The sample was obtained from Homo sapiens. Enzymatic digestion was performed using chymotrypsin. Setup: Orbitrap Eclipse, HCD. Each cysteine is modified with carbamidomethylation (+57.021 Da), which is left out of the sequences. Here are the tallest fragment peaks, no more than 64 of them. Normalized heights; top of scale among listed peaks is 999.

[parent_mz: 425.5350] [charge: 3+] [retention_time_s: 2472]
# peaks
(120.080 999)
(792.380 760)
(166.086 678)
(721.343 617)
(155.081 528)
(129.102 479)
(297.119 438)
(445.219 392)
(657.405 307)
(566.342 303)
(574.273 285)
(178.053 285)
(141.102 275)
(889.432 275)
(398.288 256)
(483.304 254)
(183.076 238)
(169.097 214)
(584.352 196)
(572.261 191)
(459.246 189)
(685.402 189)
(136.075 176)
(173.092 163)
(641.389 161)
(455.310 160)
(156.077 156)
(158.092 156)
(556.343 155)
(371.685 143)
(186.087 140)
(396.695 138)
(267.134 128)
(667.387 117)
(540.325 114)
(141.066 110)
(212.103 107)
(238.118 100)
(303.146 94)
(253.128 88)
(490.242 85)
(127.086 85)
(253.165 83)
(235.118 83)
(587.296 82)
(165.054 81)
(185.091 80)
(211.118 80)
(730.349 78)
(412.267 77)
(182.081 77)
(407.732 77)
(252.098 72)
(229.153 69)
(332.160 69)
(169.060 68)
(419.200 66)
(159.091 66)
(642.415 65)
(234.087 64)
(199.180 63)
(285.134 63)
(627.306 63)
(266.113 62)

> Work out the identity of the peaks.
{"y1 +F": 166.086, "y2 +H": 303.146, "y3 +R": 459.246, "y4 +D": 574.273, "y5 +F": 721.343, "y6 +A": 792.380, "y6^2": 396.695, "y7 +P": 889.432, "y7^2": 445.219, "y2-H2O": 285.134, "b2-H2O": 183.076, "b3-H2O": 297.119, "a2": 173.092, "internal AP-CO": 141.102, "internal AN-CO": 158.092, "internal AP": 169.097, "internal AN": 186.087, "internal AFDR": 490.242, "internal PAFDR": 587.296, "immonium F": 120.080}

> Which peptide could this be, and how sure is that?
EANAPAFDRHF (prob. 99%)

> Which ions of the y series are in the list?
y1, y2, y3, y4, y5, y6 and y7.